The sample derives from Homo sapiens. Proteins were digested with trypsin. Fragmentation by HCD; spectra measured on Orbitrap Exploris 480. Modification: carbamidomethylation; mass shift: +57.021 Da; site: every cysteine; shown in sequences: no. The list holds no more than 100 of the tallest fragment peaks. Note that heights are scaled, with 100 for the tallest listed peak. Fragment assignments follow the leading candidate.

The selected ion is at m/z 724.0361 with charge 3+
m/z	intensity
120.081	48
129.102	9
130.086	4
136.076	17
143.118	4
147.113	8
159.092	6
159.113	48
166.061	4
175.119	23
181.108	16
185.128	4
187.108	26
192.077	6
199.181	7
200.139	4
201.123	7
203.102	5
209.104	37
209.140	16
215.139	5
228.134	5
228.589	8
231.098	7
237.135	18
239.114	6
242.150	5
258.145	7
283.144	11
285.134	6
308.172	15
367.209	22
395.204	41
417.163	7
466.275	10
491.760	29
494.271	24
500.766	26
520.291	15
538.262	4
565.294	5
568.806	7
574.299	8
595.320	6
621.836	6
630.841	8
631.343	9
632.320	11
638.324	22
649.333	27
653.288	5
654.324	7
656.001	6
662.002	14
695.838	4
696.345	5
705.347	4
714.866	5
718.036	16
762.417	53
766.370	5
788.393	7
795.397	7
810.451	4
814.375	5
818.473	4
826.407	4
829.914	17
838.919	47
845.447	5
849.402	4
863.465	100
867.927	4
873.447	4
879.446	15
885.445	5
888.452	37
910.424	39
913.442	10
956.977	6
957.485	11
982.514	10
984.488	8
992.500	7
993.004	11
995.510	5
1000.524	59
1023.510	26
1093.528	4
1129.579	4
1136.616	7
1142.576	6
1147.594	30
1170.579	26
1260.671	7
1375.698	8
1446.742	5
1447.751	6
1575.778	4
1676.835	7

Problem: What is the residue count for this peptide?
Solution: 19 amino acid residues.

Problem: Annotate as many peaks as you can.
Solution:
ion	m/z
F immonium	120.081
a2	159.113
y1	175.119
int. AH-CO	181.108
b2	187.108
int. VT	201.123
int. TE-CO	203.102
int. AH	209.104
int. HV-CO	209.140
int. TI	215.139
int. TE	231.098
int. HV	237.135
int. HT	239.114
b3	258.145
int. FH	285.134
int. VAH	308.172
a4	367.209
b4	395.204
int. TEAD	417.163
a5	466.275
y8-H2O 2+	491.760
b5	494.271
y8 2+	500.766
y4	520.291
y9-H2O 2+	565.294
y9 2+	574.299
b6	595.320
y10-H2O 2+	621.836
y10 2+	630.841
y10 2+ M+1	631.343
y16 3+	638.324
y5	649.333
b12 2+	654.324
y17 3+	662.002
b13-H2O 2+	695.838
b13-H2O 2+ M+1	696.345
y12-H2O 2+	714.866
precursor-H2O 3+	718.036
y6	762.417
y13 2+	788.393
b8	795.397
y14-H2O 2+	829.914
y14 2+	838.919
y7-H2O	845.447
y7	863.465
y15-H2O 2+	879.446
y15 2+	888.452
b9	910.424
y16 2+	956.977
y16 2+ M+1	957.485
y8-H2O	982.514
y17 2+	992.500
y17 2+ M+1	993.004
a10	995.510
y8	1000.524
b10	1023.510
y9-H2O	1129.579
a11	1142.576
y9	1147.594
b11	1170.579
y10	1260.671
y11	1375.698
y12	1446.742
y12 M+1	1447.751
y13	1575.778
y14	1676.835

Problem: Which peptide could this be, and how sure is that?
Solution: SVAHVTEADLFHTIETLMR (99%)